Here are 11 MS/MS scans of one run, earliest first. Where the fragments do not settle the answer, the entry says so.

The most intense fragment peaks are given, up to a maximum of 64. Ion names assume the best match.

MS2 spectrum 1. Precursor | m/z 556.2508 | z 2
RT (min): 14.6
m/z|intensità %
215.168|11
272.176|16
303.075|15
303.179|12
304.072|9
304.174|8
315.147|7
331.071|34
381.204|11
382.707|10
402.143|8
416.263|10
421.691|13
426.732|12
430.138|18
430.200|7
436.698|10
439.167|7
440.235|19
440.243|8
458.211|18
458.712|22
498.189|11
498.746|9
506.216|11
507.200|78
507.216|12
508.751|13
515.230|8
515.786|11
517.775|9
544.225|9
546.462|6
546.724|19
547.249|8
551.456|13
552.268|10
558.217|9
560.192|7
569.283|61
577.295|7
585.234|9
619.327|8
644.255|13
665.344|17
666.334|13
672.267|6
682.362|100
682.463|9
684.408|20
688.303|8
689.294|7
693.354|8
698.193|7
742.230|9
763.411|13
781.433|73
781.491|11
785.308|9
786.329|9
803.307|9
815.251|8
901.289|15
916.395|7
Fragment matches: {"303.18": "y2 +QR", "440.24": "y3 +H", "569.28": "y4 +E", "682.36": "y5 +L", "781.43": "y6 +V", "331.07": "b2 +SY[+79.9663]", "430.14": "b3 +V", "672.27": "b5 +LE", "665.34": "y5-NH3", "763.41": "y6-H2O", "382.71": "y6-NH3^2", "303.08": "a2", "402.14": "a3", "547.25": "p-H2O^2", "585.23": "internal-Y[+79.9663]VLE"}
Peptide call: SY[+79.9663]VLEHQR
Confidence: secure
Runners-up: n/a
Mods: phosphorylation on Y2
Intensity explained: 41%
Residues the ladder does not order: S1-Y2, Q7-R8

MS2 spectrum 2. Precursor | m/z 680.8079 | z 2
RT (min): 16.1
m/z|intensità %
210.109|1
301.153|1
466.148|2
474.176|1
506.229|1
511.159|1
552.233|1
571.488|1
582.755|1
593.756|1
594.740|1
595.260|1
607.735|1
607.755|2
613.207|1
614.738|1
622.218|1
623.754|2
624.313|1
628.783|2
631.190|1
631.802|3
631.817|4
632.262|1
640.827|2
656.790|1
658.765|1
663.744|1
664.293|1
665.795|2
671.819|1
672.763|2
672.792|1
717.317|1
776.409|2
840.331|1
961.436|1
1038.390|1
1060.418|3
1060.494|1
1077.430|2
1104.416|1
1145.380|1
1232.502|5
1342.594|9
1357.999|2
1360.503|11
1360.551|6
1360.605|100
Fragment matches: {"506.23": "b4", "1077.43": "b9", "607.76": "b10^2 +H", "474.18": "b8-NH3^2", "1060.42": "b9-NH3", "631.82": "p-H3PO4^2", "1360.61": "p"}
Peptide call: GREYGY[+79.9663]ASLHK
Confidence: favoured
Runners-up: GREY[+79.9663]GYASLHK [outside chance]
The doubt is over which residue is modified.

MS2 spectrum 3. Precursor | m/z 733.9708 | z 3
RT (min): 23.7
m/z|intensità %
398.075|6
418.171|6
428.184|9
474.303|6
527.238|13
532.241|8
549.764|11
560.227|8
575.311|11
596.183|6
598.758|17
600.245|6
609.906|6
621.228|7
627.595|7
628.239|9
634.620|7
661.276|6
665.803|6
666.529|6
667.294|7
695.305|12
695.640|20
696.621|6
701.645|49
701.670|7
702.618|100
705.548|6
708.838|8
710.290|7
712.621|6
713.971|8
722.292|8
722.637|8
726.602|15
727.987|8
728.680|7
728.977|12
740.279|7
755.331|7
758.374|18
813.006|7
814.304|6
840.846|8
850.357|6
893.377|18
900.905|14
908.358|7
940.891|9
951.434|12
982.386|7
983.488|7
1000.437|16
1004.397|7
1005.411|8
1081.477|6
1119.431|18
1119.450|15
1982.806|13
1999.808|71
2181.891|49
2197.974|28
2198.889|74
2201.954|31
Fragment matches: {"575.31": "y5", "1004.40": "y8 +GY[+79.9663]E", "1119.43": "y9 +D", "560.23": "y9^2", "1999.81": "y17", "710.29": "y18^3 +E", "758.37": "b7", "982.39": "b9 +S[+79.9663]G", "1081.48": "b10 +V", "598.76": "b11^2 +D", "840.85": "y14-NH3^2", "900.91": "y16-H3PO4^2", "940.89": "y16-H2O^2", "1982.81": "y17-NH3", "951.43": "y17-H3PO4^2", "908.36": "b8-NH3", "983.49": "b10-H3PO4", "532.24": "b10-H2O^2", "549.76": "b11-H3PO4^2"}
Peptide call: AETNSRVS[+79.9663]GVDGY[+79.9663]ETEGIR
Confidence: favoured
Runners-up: AETNS[+79.9663]RVSGVDGY[+79.9663]ETEGIR [outside chance]
The doubt is over which residue is modified.

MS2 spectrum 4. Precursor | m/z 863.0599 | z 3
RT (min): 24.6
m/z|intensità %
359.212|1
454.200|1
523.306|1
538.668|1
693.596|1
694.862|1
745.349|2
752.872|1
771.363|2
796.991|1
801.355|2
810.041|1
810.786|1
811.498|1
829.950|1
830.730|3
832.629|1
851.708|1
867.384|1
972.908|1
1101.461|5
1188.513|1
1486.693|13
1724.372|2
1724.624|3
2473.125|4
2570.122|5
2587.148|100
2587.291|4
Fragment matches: {"1486.69": "y13", "801.36": "y14^2 +D", "1188.51": "y21^2", "2473.13": "y22 +P", "454.20": "b4", "1101.46": "b10", "694.86": "y13-H3PO4^2", "2587.15": "p"}
Peptide call: NPNQSSQVMDPPTARPTEPES[+79.9663]PK
Confidence: uncertain
Runners-up: NPNQSSQVMDPPTARPT[+79.9663]EPESPK [outside chance]
The doubt is over which residue is modified.

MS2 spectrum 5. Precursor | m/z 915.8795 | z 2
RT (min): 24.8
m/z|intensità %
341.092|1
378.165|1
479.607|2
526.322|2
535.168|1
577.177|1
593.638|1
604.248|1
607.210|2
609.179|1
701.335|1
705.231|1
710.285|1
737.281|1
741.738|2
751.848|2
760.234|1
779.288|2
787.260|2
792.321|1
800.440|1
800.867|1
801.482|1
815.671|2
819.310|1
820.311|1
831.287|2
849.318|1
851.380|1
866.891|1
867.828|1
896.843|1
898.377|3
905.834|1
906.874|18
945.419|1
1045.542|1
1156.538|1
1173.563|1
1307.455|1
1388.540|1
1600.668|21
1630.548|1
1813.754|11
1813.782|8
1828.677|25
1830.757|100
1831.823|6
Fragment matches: {"800.44": "y6", "1173.56": "y9 +EED", "1600.67": "y12 +PY[+79.9663]S", "787.26": "b6", "1156.54": "y9-NH3", "792.32": "y12-NH3^2", "866.89": "p-H3PO4^2", "906.87": "p-H2O^2", "1830.76": "p"}
Peptide call: ETPY[+79.9663]SEEDFQHLQK
Confidence: uncertain
Runners-up: ETPYS[+79.9663]EEDFQHLQK [uncertain]
The doubt is over which residue is modified.

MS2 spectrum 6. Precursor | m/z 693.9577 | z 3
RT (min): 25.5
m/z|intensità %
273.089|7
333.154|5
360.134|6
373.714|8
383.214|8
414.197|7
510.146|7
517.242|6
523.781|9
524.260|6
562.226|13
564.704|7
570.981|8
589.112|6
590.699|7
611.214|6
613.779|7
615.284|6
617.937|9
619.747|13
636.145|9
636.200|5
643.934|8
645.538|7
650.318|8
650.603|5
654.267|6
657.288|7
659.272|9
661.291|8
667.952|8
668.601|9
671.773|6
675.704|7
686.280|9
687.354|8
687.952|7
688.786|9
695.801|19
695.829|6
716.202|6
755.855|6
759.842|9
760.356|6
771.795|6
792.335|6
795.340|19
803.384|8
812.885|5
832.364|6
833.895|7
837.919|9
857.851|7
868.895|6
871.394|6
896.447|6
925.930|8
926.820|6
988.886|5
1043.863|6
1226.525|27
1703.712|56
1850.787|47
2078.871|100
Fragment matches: {"383.21": "y3 +HAR", "1226.53": "y9", "795.34": "y12^2 +AEY", "1703.71": "y13 +N", "1850.79": "y14 +F", "562.23": "b5", "661.29": "p-H3PO4^3", "687.95": "p-H2O^3", "333.15": "internal-FNA"}
Peptide call: NDFNAEYSEY[+79.9663]RDLHAR
Confidence: favoured
Runners-up: NDFNAEYS[+79.9663]EYRDLHAR [outside chance]
The doubt is over which residue is modified.

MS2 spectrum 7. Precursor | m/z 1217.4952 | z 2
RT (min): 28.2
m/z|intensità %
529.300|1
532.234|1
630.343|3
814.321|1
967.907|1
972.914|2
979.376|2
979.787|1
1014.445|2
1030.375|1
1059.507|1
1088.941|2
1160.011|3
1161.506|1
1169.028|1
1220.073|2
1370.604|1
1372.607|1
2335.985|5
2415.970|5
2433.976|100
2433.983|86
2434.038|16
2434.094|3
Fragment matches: {"529.30": "y5", "630.34": "y6 +T", "1370.60": "y12", "532.23": "b5-H3PO4", "2433.98": "p"}
Peptide call: YTPTS[+79.9663]PSYSPSS[+79.9663]PEYTPTSPK
Confidence: outside chance
Runners-up: YT[+79.9663]PTSPSYSPSS[+79.9663]PEYTPTSPK [outside chance]
The doubt is over which residue is modified.

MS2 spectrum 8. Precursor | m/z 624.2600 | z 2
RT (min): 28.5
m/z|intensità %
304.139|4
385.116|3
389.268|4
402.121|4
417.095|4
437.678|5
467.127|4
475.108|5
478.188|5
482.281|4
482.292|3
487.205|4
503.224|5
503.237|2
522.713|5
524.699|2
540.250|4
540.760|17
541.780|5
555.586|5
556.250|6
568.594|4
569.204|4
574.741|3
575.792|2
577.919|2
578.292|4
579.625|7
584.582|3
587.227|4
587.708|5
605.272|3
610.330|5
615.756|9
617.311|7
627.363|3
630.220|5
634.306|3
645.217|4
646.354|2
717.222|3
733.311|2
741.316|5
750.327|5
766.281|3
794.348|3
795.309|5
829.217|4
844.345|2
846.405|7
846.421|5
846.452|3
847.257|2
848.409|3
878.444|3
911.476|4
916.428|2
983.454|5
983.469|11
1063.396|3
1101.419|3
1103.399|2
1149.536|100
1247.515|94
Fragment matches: {"503.22": "y3 +Y[+79.9663]LK", "733.31": "y5 +ET", "846.41": "y6 +I", "983.45": "y7 +H", "540.76": "y8^2 +P", "402.12": "b3 +S[+79.9663]PH", "1101.42": "b8", "304.14": "b3-H3PO4", "615.76": "p-NH3^2", "1247.52": "p"}
Peptide call: S[+79.9663]PHIETY[+79.9663]LK
Confidence: probable
Runners-up: n/a
Mods: phosphorylation on S1 and phosphorylation on Y7
Intensity explained: 33%
Residues the ladder does not order: E5-T6, Y7-L8

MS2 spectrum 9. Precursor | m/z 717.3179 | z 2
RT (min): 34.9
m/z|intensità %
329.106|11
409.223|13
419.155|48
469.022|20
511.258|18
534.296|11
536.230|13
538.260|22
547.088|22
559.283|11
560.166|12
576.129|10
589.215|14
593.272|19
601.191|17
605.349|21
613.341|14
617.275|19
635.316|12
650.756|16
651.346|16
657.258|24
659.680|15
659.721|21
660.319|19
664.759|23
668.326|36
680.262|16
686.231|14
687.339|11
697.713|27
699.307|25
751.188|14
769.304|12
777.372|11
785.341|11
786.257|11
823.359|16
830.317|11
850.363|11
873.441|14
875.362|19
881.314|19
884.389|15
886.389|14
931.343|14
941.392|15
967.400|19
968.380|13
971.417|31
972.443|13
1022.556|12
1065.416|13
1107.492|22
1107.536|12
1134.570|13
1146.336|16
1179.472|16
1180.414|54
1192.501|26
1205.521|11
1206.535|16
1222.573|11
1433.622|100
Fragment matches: {"657.26": "y5", "884.39": "y7 +VQ", "971.42": "y8 +S", "1205.52": "y10 +SF", "777.37": "b7", "559.28": "y5-H3PO4", "687.34": "y6-H3PO4", "873.44": "y8-H3PO4", "1107.54": "y10-H3PO4", "1222.57": "y11-H3PO4", "668.33": "p-H3PO4^2", "1433.62": "p"}
Peptide call: IDSFSVQSLDS[+79.9663]R
Confidence: uncertain
Runners-up: IDSFSVQS[+79.9663]LDSR [uncertain]
The doubt is over which residue is modified.

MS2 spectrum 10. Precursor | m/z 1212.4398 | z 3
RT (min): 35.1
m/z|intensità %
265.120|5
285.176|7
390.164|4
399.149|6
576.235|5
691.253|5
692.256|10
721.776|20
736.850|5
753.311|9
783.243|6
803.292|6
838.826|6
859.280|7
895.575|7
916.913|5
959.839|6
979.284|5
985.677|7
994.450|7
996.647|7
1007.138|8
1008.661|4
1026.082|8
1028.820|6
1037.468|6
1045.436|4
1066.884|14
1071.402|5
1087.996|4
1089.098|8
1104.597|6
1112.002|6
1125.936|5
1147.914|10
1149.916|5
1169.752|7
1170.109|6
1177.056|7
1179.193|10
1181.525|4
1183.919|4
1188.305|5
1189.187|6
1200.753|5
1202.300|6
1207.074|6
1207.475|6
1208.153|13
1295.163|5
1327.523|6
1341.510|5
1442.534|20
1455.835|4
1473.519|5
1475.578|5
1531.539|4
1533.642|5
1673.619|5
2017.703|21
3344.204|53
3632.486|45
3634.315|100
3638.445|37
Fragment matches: {"1442.53": "y12", "721.78": "y12^2", "803.29": "y13^2 +Y", "838.83": "y14^2 +A", "1147.91": "y18^2", "390.16": "b3 +[+42.0106]-SYP", "576.24": "b5 +AD", "691.25": "b6 +D", "1341.51": "b12", "265.12": "a2"}
Peptide call: [+42.0106]-SYPADDYESEAAY[+79.9663]DPYAYPSDY[+79.9663]DMHTGDPK
Confidence: outside chance
Runners-up: [+42.0106]-SYPADDYESEAAYDPY[+79.9663]AYPSDY[+79.9663]DMHTGDPK [outside chance]
The doubt is over which residue is modified.

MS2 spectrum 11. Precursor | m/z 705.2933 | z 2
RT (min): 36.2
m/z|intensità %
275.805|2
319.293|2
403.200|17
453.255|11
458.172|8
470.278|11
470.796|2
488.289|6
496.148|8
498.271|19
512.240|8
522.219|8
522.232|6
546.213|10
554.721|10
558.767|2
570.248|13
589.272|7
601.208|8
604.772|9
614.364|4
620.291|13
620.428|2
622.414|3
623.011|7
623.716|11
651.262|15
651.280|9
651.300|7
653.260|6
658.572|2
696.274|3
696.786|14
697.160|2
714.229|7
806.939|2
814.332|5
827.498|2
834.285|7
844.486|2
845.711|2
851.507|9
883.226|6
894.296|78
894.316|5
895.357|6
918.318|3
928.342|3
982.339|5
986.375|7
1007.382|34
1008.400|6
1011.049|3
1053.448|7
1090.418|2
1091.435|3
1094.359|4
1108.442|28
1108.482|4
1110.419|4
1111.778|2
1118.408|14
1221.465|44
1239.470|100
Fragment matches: {"522.22": "y4", "651.26": "y5 +E", "894.30": "y6 +Y[+79.9663]", "1007.38": "y7 +I", "1108.44": "y8 +T", "554.72": "y8^2", "1239.47": "y9 +M", "403.20": "b4", "1090.42": "y8-H2O", "546.21": "y8-NH3^2", "1221.47": "y9-H2O", "498.27": "b5-H2O", "696.27": "p-H2O^2", "696.79": "p-NH3^2", "458.17": "internal-TIY[+79.9663]"}
Peptide call: GLMTIY[+79.9663]EDEMK
Confidence: secure
Runners-up: n/a
Mods: phosphorylation on Y6
Intensity explained: 58%
Residues the ladder does not order: G1-L2, D8-K11

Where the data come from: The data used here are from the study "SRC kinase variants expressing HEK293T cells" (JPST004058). Sample source (organism): Homo sapiens. Digest: trypsin.